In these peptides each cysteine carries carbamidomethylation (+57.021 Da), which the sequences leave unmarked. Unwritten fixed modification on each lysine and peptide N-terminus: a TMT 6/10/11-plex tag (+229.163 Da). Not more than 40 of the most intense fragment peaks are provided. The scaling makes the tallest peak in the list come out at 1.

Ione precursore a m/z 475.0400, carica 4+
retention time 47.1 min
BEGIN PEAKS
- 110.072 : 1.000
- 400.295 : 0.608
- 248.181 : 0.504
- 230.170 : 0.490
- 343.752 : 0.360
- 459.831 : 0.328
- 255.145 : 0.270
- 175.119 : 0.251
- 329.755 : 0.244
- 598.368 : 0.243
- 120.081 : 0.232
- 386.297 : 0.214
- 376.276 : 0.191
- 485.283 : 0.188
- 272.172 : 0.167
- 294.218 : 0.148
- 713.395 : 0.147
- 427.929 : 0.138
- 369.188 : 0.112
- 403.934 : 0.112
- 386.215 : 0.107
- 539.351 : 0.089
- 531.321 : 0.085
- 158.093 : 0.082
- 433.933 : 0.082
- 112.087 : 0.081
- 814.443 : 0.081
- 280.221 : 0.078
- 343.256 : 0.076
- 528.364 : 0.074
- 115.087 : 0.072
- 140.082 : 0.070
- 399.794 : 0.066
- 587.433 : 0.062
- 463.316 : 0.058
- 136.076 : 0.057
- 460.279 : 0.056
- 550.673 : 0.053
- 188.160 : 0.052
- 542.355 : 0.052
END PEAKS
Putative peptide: KVLFHTDLVNPR - 90%
Chemical formula: C82[13C]8H147N21[15N]2O21 | Monoisotopic mass: 1896.1351 Da | Precursor error: -2.2 ppm | Cleavages seen: 10 of 11 | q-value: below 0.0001
Explained peaks:
mz,ion
110.072,immonium H
112.087,immonium R-NH3
120.081,immonium F
158.093,y1-NH3
175.119,y1
230.170,cleaved tag
255.145,y2-NH3
272.172,y2
294.218,b1²⁺
343.752,b2²⁺
369.188,y3-NH3
386.215,y3
400.295,b3²⁺
433.933,b7³⁺
485.283,y4
542.355,b5²⁺
587.433,b1
598.368,y5
713.395,y6
814.443,y7

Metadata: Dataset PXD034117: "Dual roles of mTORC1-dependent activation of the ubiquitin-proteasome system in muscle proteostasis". The sample was taken from Mus musculus. Sample conditions: material: skeletal muscle. The digesting enzyme was trypsin. The data come from Q Exactive HF.